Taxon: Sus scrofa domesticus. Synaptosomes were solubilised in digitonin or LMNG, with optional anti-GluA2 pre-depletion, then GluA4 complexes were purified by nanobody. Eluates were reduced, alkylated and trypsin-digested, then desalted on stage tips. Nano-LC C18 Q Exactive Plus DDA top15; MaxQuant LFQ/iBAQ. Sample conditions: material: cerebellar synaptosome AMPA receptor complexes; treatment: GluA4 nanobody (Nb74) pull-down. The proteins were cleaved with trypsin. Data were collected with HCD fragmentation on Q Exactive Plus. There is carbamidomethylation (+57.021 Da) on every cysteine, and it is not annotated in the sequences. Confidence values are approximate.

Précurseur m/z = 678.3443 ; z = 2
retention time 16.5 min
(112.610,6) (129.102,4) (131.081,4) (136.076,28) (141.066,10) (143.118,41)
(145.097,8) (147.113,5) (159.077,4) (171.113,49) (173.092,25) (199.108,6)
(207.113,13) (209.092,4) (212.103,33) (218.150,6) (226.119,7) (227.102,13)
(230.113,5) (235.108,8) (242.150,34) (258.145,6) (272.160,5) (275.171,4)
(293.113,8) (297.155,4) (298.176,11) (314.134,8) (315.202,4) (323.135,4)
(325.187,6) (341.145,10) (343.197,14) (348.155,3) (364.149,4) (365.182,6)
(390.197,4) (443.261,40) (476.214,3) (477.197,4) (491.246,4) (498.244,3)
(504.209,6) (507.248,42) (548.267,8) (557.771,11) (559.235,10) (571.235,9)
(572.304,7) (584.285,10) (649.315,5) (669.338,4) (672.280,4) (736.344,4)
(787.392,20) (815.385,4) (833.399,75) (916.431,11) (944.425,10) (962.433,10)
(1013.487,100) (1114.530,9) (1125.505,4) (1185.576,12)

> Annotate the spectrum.
1013.487 = y(9), 171.113 = b(2), 507.248 = y(9)++, 143.118 = a(2), 443.261 = y(4), 242.150 = b(3), 173.092 = internal-AT, 787.392 = y(7), 343.197 = b(4), 227.102 = internal-PE, 1185.576 = y(11), 557.771 = y(10)++, 916.431 = y(8), 584.285 = y(11)-H2O++, 1114.530 = y(10), 571.235 = internal-PESQE, 314.134 = internal-PES, 145.097 = internal-AT-CO, 572.304 = y(5), 226.119 = internal-PQ, 218.150 = y(2), 325.187 = b(4)-H2O, 199.108 = internal-TP, 272.160 = internal-VAT, 147.113 = y(1), 297.155 = internal-PQA, 315.202 = a(4), 669.338 = precursor-H2O++, 209.092 = internal-PE-H2O, 129.102 = y(1)-H2O, 498.244 = y(9)-H2O++

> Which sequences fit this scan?
AVATPESQEPQAK
Reliability: confident
Also possible: none
Probable second peptide in the scan: GTAYEPSTGTDQK [z=2] - 159.077 = b(2), 230.113 = b(3), 275.171 = y(2), 390.197 = y(3), 491.246 = y(4), 548.267 = y(5), 649.315 = y(6), 736.344 = y(7), 833.399 = y(8), 1125.505 = y(10)